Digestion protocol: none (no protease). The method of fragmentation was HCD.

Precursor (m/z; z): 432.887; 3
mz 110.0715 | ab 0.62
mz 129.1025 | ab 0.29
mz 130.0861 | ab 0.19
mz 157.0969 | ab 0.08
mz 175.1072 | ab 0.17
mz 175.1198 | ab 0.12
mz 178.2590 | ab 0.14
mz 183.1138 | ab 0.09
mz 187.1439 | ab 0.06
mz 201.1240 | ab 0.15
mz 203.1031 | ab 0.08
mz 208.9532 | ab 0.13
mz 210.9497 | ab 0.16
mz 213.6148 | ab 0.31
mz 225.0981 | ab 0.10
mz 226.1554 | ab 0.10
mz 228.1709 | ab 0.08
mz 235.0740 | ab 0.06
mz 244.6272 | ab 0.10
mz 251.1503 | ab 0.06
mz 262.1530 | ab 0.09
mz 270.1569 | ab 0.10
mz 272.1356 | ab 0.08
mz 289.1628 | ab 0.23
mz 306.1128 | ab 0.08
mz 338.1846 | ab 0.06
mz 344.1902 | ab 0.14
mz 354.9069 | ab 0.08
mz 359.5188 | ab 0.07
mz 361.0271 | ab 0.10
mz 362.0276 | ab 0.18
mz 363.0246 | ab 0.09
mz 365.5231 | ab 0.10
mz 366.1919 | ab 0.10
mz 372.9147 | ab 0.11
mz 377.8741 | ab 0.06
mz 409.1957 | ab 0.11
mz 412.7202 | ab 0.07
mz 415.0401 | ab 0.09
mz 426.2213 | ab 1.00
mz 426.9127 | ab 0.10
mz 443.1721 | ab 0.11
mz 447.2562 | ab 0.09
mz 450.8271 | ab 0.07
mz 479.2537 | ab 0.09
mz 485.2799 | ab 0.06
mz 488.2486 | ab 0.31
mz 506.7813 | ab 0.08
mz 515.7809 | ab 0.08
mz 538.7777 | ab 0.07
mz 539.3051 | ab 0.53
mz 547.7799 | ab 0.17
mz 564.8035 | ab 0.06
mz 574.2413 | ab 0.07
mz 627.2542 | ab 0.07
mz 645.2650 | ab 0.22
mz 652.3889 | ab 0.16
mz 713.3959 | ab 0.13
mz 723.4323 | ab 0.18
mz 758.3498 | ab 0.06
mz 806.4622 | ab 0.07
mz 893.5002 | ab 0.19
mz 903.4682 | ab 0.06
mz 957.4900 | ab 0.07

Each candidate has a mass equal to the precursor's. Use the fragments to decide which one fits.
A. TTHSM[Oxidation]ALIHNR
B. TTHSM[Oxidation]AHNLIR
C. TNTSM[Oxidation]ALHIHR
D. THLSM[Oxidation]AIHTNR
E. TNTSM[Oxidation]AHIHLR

A, which is TTHSM[Oxidation]ALIHNR. Totals of matched b and y ions: 14 for A, 8 for B, 1 for C, 2 for D and 1 for E.

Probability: 0.99
Peak assignments: 110.0715 -> immonium H; 175.1072 -> a2; 175.1198 -> y1; 203.1031 -> b2; 213.6148 -> y3^2+; 225.0981 -> int. HS; 235.0740 -> int. SM[Oxidation]; 251.1503 -> int. IH; 270.1569 -> y4^2+; 272.1356 -> y2-17; 289.1628 -> y2; 306.1128 -> int. SM[Oxidation]A; 365.5231 -> y9^3+; 409.1957 -> y3-17; 426.2213 -> y3; 443.1721 -> int. HSM[Oxidation]A; 479.2537 -> y8^2+; 515.7809 -> y9-64^2+; 538.7777 -> y9-18^2+; 539.3051 -> y4; 547.7799 -> y9^2+; 627.2542 -> b6-18; 645.2650 -> b6; 652.3889 -> y5; 723.4323 -> y6; 758.3498 -> b7; 806.4622 -> y7-64; 893.5002 -> y8-64; 957.4900 -> y8